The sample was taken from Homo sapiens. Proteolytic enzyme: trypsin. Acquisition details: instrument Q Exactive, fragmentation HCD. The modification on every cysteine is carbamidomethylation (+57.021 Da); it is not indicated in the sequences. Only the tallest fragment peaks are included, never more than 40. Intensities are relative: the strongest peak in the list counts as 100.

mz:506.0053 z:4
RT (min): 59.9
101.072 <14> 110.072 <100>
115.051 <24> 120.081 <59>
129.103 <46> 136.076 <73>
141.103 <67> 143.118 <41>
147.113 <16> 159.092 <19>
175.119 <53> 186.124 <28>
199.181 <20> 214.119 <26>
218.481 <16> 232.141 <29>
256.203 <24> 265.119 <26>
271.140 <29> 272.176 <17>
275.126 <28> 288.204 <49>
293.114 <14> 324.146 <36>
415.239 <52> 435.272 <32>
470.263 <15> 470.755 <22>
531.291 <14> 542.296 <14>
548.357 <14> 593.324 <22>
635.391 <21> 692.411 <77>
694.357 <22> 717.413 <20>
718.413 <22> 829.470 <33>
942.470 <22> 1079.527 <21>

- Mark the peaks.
  110.072 = imm H, 692.411 = y6+, 120.081 = imm F, 175.119 = y1+, 415.239 = y7++, 288.204 = y2+, 829.470 = y7+, 435.272 = y3+, 470.755 = y8-NH3++, 593.324 = y10++, 635.391 = y5+, 470.263 = y8-H2O++, 101.072 = imm Q, 548.357 = y4+, 542.296 = b4+

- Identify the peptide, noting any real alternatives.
    LK[GG]GEM[Oxidation]M[Oxidation]DLQHGSLFLR (0.99)

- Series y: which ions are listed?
  y1, y2, y3, y4, y5, y6, y7 and y10.